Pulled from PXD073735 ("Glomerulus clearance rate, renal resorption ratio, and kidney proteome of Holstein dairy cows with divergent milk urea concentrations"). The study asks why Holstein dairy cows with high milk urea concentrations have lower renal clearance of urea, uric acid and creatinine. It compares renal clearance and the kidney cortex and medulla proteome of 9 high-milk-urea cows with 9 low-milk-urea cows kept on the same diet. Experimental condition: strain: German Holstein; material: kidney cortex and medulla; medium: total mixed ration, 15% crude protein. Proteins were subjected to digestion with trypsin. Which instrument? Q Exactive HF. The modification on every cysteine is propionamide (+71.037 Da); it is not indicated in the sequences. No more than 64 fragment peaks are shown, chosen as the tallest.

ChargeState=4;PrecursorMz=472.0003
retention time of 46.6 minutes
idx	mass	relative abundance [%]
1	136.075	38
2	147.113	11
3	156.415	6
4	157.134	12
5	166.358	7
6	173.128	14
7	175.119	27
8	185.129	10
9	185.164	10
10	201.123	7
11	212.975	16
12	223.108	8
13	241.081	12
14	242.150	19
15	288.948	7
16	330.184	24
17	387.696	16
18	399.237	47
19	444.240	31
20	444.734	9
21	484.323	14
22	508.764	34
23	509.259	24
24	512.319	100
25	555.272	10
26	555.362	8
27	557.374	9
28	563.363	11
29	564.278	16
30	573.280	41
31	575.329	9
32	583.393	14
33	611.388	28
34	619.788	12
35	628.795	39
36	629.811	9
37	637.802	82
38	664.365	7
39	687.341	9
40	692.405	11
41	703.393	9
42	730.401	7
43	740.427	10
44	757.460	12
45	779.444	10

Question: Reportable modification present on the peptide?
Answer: Yes, the peptide has deamidation on Q3.

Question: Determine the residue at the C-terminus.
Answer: Arginine, symbol R.

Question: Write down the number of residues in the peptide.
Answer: The peptide is 15 residues long.

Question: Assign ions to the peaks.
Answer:
175.119 y1
330.184 y5(2+)
387.696 y6(2+)
444.240 y7(2+)
508.764 y8(2+)
573.280 y9(2+)
637.802 y10(2+)
687.341 y11(2+)
399.237 b3
512.319 b4
611.388 b5
740.427 b6
564.278 y9-18(2+)
628.795 y10-18(2+)
484.323 a4
583.393 a5

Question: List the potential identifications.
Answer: RIQ(+0.98)LVEEELDRAQER (prob. 95%)

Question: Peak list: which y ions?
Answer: y1, y5, y6, y7, y8, y9, y10 and y11.

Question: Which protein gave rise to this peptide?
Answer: Tropomyosin alpha-3 chain (TPM3, Q5KR47), residues 91 to 105 (other genes whose proteins hold it: 4).

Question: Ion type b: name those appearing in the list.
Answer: b3, b4, b5 and b6.